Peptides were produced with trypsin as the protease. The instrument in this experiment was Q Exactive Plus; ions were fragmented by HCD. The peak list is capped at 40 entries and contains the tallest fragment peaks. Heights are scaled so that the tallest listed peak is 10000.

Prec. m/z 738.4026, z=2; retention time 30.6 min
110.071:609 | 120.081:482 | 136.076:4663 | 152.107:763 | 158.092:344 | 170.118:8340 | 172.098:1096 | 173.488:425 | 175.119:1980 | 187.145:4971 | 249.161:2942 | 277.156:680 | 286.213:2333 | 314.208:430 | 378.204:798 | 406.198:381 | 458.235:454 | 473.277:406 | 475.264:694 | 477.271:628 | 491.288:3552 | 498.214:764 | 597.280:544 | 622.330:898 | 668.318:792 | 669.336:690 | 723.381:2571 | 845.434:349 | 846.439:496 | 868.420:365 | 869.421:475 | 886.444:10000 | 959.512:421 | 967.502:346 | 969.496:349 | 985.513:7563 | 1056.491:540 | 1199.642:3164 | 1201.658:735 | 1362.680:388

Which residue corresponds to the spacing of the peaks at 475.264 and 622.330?
A difference of 147.066 is observed; it matches phenylalanine (F), residue mass 147.068.

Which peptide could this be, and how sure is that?
LYK[hydroxyisobutyryl]VYTFNSVR [probable]

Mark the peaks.
immonium F = 120.081 | immonium Y = 136.076 | y1-NH3 = 158.092 | y1 = 175.119 | a2 = 249.161 | b2 = 277.156 | K[hydroxyisobutyryl]V-CO internal = 286.213 | K[hydroxyisobutyryl]V internal = 314.208 | YK[hydroxyisobutyryl] internal = 378.204 | y4-NH3 = 458.235 | b3-H2O = 473.277 | y4 = 475.264 | YK[hydroxyisobutyryl]V internal = 477.271 | b3 = 491.288 | y5 = 622.330 | y6 = 723.381 | y7-NH3 = 869.421 | y7 = 886.444 | y8-H2O = 967.502 | y8 = 985.513 | y9 = 1199.642

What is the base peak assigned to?
m/z 886.444 is labelled y7, which refers to the last 7 residues (YTFNSVR), charge 1+.

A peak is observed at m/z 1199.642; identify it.
The ion at m/z 1199.642 is y9, corresponding to the last 9 residues (KVYTFNSVR), charge 1+.

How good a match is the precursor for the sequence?
Calculation gives m/z 738.3983, hence an error of +5.8 ppm.

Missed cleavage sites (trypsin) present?
None present.